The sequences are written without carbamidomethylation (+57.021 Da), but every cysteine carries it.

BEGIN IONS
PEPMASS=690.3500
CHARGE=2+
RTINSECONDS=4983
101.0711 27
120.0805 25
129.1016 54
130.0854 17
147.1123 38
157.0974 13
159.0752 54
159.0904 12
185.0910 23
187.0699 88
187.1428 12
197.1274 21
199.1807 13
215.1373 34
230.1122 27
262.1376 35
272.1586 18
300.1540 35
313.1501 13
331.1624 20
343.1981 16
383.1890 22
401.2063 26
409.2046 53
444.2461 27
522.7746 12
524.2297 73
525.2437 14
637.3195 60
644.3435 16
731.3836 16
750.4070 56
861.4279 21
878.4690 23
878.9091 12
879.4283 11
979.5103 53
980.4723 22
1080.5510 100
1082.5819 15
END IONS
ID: DAITTQIIDFDK
Conf.: 0.90
Close rivals: -
Modified residues: none | Chemical formula: C61H98N14O22 | Precursor mass error: -9.1 ppm | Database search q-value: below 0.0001 | Source protein: Autophagy-related protein 27 (ATG27, P46989) | Observed mass: 1378.685 Da | Order not fixed by the main ion series: D1-A2
Assigned peaks: 1080.5510 (y9), 187.0699 (b2), 524.2297 (y4), 637.3195 (y5), 750.4070 (y6), 129.1016 (y1-H2O), 159.0752 (a2), 979.5103 (y8), 409.2046 (y3), 147.1123 (y1), 262.1376 (y2), 300.1540 (b3), 215.1373 (IT internal), 444.2461 (ITTQ internal), 230.1122 (TQ internal), 101.0711 (immonium Q), 401.2063 (b4), 120.0805 (immonium F), 878.4690 (y7), 383.1890 (b4-H2O), 197.1274 (IT-H2O internal), 861.4279 (y7-NH3), 331.1624 (TTQ internal), 272.1586 (a3), 130.0854 (y1-NH3), 343.1981 (TQI internal), 313.1501 (TTQ-H2O internal), 187.1428 (IT-CO internal)

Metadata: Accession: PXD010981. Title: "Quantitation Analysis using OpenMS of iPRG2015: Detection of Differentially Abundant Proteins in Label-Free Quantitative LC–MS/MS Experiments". Derived from Saccharomyces cerevisiae. Benchmark study testing how statistical analysis affects the detection of differentially abundant proteins in label-free LC-MS/MS. Four samples with a constant yeast tryptic digest background were spiked with six proteins at different known amounts, and each sample was analysed in three acquisitions. This project holds the OpenMS analysis exported to mzTab. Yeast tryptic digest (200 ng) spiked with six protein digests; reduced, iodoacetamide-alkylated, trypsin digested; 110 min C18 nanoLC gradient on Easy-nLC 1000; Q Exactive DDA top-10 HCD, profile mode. Experimental condition: strain: S288c (ATCC 204508); material: tryptic digest of whole cells with spiked-in protein digests; spike-in mixture: sample 1. Enzyme used for proteolysis: trypsin. The mass spectrometer used was Q Exactive, with HCD as the fragmentation method.